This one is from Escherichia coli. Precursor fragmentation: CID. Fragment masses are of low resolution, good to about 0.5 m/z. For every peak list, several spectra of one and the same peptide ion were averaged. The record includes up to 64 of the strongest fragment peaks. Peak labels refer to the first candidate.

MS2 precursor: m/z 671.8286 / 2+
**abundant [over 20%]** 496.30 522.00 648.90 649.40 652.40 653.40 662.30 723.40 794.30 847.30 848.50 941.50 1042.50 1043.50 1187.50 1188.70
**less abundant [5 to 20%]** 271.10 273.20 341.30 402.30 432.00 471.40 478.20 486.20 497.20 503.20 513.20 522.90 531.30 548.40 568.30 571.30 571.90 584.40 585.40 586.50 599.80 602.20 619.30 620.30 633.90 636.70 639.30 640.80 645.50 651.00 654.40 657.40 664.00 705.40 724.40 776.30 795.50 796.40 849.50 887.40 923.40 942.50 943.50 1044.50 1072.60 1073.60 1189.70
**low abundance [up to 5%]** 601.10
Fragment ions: 271.10 = y2+ +DH, 496.30 = y4+ +PQ, 652.40 = y5+ +R, 723.40 = y6+ +A, 794.30 = y7+ +A, 941.50 = y8+ +F, 471.40 = y8++, 1042.50 = y9+ +T, 522.00 = y9++, 571.30 = y10++ +V, 599.80 = y11++ +G, 402.30 = b5+, 620.30 = b7+ +FA, 1072.60 = b11+, 1187.50 = b12+ +D, 478.20 = y4-H2O+, 705.40 = y6-H2O+, 923.40 = y8-H2O+, 619.30 = y12-H2O++, 531.30 = b6-H2O+, 273.20 = a4+, 497.20 = y4+ isotope, 724.40 = y6+ isotope, 942.50 = y8+ isotope, 1043.50 = y9+ isotope, 1073.60 = b11+ isotope, 1188.70 = b12+ isotope
Peptide: SGGVTFAARPQDH, probability 0.99
Monoisotopic mass: 1341.6426 Da | Matched intensity: 55% | Bond coverage: 10 of 12 | Protein: Large ribosomal subunit protein uL4 (rplD, P60723) | Location: 80-92